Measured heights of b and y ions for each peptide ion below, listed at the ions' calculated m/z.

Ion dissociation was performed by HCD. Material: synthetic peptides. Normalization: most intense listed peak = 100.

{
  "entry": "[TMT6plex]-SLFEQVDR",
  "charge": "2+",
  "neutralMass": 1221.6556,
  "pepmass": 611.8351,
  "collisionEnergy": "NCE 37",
  "mz": [175.119,290.146,317.202,389.214,430.286,517.273,577.355,646.315,706.397,793.384,834.456,906.468,933.524,1048.551],
  "intensity": [100,5,23,4,28,19,32,5,37,10,27,8,5,19],
  "ion": ["y1","y2","b1","y3","b2","y4","b3","y5","b4","y6","b5","y7","b6","b7"]
}

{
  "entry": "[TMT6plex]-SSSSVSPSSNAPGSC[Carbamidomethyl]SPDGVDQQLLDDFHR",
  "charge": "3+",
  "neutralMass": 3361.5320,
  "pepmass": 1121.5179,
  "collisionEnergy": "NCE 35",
  "mz": [175.119,312.178,317.202,404.234,459.246,491.266,574.273,578.298,677.367,689.300,764.399,802.384,827.895,861.452,915.468,948.484,1035.516,1043.527,1071.979,1149.558,1171.585,1220.596,1286.612,1374.670,1385.681,1442.702,1461.702,1557.729,1654.782,1741.814],
  "intensity": [32,8,6,3,41,13,34,35,57,22,100,24,4,4,22,16,13,10,10,46,28,37,24,3,3,28,3,6,23,6],
  "ion": ["y1","y2","b1","b2","y3","b3","y4","b4","b5","y5","b6","y6","y14^2+","b7","y7","b8","b9","y8","y19^2+","b10","y9","b11","y10","b13","y11","y12","b14","y13","y14","y15"]
}

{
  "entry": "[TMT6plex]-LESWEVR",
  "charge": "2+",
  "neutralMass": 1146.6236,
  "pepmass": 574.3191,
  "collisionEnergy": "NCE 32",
  "mz": [175.119,274.187,343.254,403.230,472.297,559.329,589.309,676.341,745.408,805.384,874.451,973.519],
  "intensity": [38,99,10,2,17,19,2,14,26,15,100,17],
  "ion": ["y1","y2","b1","y3","b2","b3","y4","y5","b4","y6","b5","b6"]
}

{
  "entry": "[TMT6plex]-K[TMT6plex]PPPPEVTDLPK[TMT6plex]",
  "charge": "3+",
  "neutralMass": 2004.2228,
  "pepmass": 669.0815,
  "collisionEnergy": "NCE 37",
  "mz": [237.168,293.710,294.218,342.744,376.276,391.270,439.797,473.328,552.845,564.329,586.413,587.428,602.379,612.855,652.903,661.382,684.481,701.440,709.908,710.416,766.958,802.487,901.556,1030.598,1104.682,1127.651,1224.704,1321.756,1418.809,1419.825],
  "intensity": [7,2,17,32,17,13,4,100,46,2,35,68,16,26,5,11,6,15,19,45,2,18,8,4,4,13,10,3,4,4],
  "ion": ["y2^2+","y3^2+","b1^2+","b2^2+","y1","b3^2+","b4^2+","y2","b6^2+","y8^2+","y3","b1","b7^2+","y9^2+","b8^2+","y10^2+","b2","y4","y11^2+","b9^2+","b10^2+","y5","y6","y7","b6","y8","y9","y10","y11","b9"]
}

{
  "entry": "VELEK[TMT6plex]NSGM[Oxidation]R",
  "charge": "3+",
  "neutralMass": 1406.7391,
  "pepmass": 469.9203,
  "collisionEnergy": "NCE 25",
  "mz": [175.119,229.118,342.202,379.176,414.755,466.208,469.258,471.245,515.293,533.779,580.251,590.321,654.843],
  "intensity": [3,38,4,6,3,6,71,1,3,30,13,100,32],
  "ion": ["y1","b2","b3","y3","b5^2+","y4","y6^2+","b4","b7^2+","y7^2+","y5","y8^2+","y9^2+"]
}

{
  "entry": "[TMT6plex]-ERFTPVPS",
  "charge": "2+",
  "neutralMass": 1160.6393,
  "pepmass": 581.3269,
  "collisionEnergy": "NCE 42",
  "mz": [203.103,359.213,382.219,399.224,430.745,480.279,515.314,528.806,662.382,763.430,803.441,860.483,959.551],
  "intensity": [100,5,11,2,17,16,8,3,3,7,2,7,12],
  "ion": ["y2","b1","b4^2+","y4","b5^2+","b6^2+","b2","b7^2+","b3","b4","y7","b5","b6"]
}

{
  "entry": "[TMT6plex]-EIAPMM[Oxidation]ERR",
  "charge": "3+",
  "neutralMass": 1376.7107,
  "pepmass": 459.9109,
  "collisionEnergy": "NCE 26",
  "mz": [166.114,175.119,230.635,304.153,331.220,359.213,418.199,453.718,472.297,510.260,543.334,602.307,607.298,771.427,835.391,1019.513,1047.505],
  "intensity": [100,22,4,2,4,9,6,2,23,6,68,15,3,6,1,1,18],
  "ion": ["y2^2+","y1","y3^2+","y4^2+","y2","b1","y6^2+","y7^2+","b2","y8^2+","b3","b8^2+","y4","b5","y6","y8","b7"]
}

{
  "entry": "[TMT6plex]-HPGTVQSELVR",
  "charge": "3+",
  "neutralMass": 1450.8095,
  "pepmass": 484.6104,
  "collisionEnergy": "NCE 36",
  "mz": [175.119,184.118,232.645,261.155,274.187,302.177,311.679,361.213,367.229,387.271,425.243,464.282,468.759,516.314,521.303,533.280,543.301,603.346,622.351,721.419,731.405,830.473,931.521,988.542],
  "intensity": [18,2,2,25,7,3,25,6,100,15,4,1,1,12,9,1,5,56,17,9,50,11,6,5],
  "ion": ["y1","b1^2+","b2^2+","b3^2+","y2","y5^2+","b4^2+","b5^2+","b1","y3","b6^2+","b2","b7^2+","y4","b3","b8^2+","y10^2+","y5","b4","b5","y6","y7","y8","y9"]
}

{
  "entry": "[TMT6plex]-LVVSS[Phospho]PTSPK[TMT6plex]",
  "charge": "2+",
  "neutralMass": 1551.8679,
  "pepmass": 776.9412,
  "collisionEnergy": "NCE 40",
  "mz": [343.254,376.276,442.323,473.328,541.391,560.361,628.423,661.408,758.461],
  "intensity": [95,48,89,100,43,23,12,4,32],
  "ion": ["b1","y1","b2","y2","b3","y3","b4","y4","y5"]
}

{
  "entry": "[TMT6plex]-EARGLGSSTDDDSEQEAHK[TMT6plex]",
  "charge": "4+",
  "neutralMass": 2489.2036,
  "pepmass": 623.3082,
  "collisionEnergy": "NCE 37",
  "mz": [257.171,292.690,293.679,357.211,359.213,376.276,421.240,450.759,485.761,494.275,513.335,529.277,544.799,584.372,586.351,586.791,602.312,644.304,659.825,701.818,705.652,711.340,713.414,717.339,752.342,760.855,825.376,841.473,889.406,953.927,989.445],
  "intensity": [51,22,4,7,5,73,5,3,4,6,67,11,10,36,2,3,39,4,34,4,3,3,19,100,26,49,67,6,26,20,10],
  "ion": ["y2^2+","y3^2+","b3^2+","y4^2+","b1","y1","y5^2+","b7^2+","y6^2+","b8^2+","y2","y7^2+","b9^2+","y3","b3","y8^2+","b10^2+","y9^2+","b11^2+","y10^2+","b18^3+","y18^3+","y4","b12^2+","y11^2+","b13^2+","b14^2+","y5","b15^2+","b16^2+","b17^2+"]
}

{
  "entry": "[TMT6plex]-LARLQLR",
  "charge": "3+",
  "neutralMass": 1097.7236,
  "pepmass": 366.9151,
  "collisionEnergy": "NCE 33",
  "mz": [175.119,265.176,285.700,288.203,342.242,343.254,378.746,406.271,414.291,416.262,529.346],
  "intensity": [100,8,33,28,10,40,29,61,33,48,46],
  "ion": ["y1","y4^2+","b3^2+","y2","b4^2+","b1","y6^2+","b5^2+","b2","y3","y4"]
}

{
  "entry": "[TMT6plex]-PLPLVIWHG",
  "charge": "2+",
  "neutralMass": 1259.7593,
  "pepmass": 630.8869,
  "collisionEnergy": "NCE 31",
  "mz": [213.098,399.178,440.307,512.262,593.371,650.444,749.512,821.467,862.596,1048.676],
  "intensity": [97,36,26,7,15,21,74,4,100,57],
  "ion": ["y2","y3","b2","y4","b8^2+","b4","b5","y7","b6","b7"]
}

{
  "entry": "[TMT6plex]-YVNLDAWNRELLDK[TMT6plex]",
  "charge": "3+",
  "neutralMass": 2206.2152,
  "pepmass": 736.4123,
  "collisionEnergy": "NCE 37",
  "mz": [376.276,393.234,491.303,492.302,501.811,558.832,604.387,606.345,651.872,681.362,687.391,717.471,719.429,744.904,745.883,801.446,802.425,834.456,846.513,858.468,858.967,905.493,908.002,916.481,1091.572,1205.615],
  "intensity": [52,25,19,18,2,2,17,16,3,7,100,12,9,5,5,3,3,66,12,11,11,23,15,31,5,3],
  "ion": ["y1","b1","y2","b2","y6^2+","y7^2+","y3","b3","y8^2+","b9^2+","y9^2+","y4","b4","y10^2+","b10^2+","y11^2+","b11^2+","b5","y5","y12^2+","b12^2+","b6","y13^2+","b13^2+","b7","b8"]
}

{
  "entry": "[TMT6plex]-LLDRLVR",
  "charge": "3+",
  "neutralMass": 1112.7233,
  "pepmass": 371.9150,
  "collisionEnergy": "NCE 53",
  "mz": [175.119,272.190,274.187,343.254,364.237,387.271,456.338,470.313,571.365],
  "intensity": [100,6,27,47,2,15,6,3,6],
  "ion": ["y1","y4^2+","y2","b1","b4^2+","y3","b2","b6^2+","b3"]
}